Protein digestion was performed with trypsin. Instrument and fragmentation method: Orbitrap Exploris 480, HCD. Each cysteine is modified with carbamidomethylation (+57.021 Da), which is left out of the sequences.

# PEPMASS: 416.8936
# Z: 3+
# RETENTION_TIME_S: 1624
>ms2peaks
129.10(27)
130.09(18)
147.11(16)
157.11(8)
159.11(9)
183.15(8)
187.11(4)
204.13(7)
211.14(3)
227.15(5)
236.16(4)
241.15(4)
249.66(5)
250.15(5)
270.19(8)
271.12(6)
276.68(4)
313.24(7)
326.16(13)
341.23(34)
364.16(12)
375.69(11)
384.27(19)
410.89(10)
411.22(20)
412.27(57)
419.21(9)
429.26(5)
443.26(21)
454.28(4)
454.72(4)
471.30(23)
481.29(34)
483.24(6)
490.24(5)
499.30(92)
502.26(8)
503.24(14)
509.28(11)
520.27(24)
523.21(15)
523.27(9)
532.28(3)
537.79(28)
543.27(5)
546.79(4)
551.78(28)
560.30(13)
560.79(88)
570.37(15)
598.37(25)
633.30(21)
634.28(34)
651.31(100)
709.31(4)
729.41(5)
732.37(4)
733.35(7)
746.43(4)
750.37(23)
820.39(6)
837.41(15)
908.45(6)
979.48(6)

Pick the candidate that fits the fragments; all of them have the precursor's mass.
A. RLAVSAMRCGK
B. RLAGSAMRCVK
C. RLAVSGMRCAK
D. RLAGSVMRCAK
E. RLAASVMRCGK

E
The matched b and y ions number 18 for A, 10 for B, 9 for C, 9 for D and 25 for E.

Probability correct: 99%
Ion assignments: 147.11 = y1; 204.13 = y2; 364.16 = y3; 520.27 = y4; 651.31 = y5; 326.16 = y5 2+; 750.37 = y6; 375.69 = y6 2+; 837.41 = y7; 419.21 = y7 2+; 908.45 = y8; 454.72 = y8 2+; 979.48 = y9; 490.24 = y9 2+; 546.79 = y10 2+; 270.19 = b2; 341.23 = b3; 412.27 = b4; 499.30 = b5; 250.15 = b5 2+; 598.37 = b6; 729.41 = b7; 443.26 = b8 2+; 523.27 = b9 2+; 551.78 = b10 2+; 129.10 = y1-H2O; 130.09 = y1-NH3; 187.11 = y2-NH3; 502.26 = y4-H2O; 503.24 = y4-NH3; 634.28 = y5-NH3; 733.35 = y6-NH3; 820.39 = y7-NH3; 537.79 = y10-H2O 2+; 481.29 = b5-H2O; 241.15 = b5-H2O 2+; 543.27 = b10-NH3 2+; 313.24 = a3; 384.27 = a4; 471.30 = a5; 570.37 = a6; 410.89 = precursor-H2O 3+; 411.22 = precursor-NH3 3+